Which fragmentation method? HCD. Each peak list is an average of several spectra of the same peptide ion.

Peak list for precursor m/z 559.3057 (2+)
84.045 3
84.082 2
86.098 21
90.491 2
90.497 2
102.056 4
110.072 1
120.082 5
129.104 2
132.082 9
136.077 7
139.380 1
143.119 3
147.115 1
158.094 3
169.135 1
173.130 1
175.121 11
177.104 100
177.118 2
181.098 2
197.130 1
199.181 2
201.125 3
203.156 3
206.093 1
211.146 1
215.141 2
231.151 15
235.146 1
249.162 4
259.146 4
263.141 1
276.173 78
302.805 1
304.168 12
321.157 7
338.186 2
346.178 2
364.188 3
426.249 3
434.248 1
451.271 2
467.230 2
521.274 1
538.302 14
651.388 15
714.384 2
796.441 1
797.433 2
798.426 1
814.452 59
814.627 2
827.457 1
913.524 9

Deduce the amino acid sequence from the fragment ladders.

Given a precursor m/z of 559.3057 and a charge of 2+, the neutral mass equals 1116.597 Da.

y ladder (C-terminus first), start = water + proton (19.018):
y1 175.121: +156.103 = R
y2 338.186: +163.065 = Y
y3 451.271: +113.085 = L/I
y4 538.302: +87.031 = S
y5 651.388: +113.086 = L/I
y6 814.452: +163.064 = Y
y7 913.524: +99.072 = V
Beyond the last y ion, up to the whole peptide (MH+): 204.08 = perhaps F + G (order unknown)

In the b series, reading runs from the N-terminus and begins at a proton (1.007):
b2 304.168: +303.161 = perhaps F + R (order unknown)
b3 467.230: +163.062 = Y

These steps get as far as [204.08]VYLSLYR, leaving the gaps open. Each L may be isoleucine.

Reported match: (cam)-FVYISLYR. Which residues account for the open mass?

204.08 = (cam)-F (calculated 204.090)
The peptide's calculated mass is 1116.597 Da.

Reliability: 99%
Assigned peaks:
175.121: y1
338.186: y2
451.271: y3
538.302: y4
651.388: y5
814.452: y6
913.524: y7
304.168: b2
467.230: b3
158.094: y1-NH3
321.157: y2-NH3
434.248: y3-NH3
521.274: y4-NH3
796.441: y6-H2O
797.433: y6-NH3
177.104: a1
276.173: a2
173.130: internal-IS-CO
201.125: internal-IS
235.146: internal-VY-CO
263.141: internal-VY
346.178: internal-YIS-H2O
364.188: internal-YIS
86.098: L/I immonium
120.082: F immonium
136.077: Y immonium
798.426: y6-NH3 isotope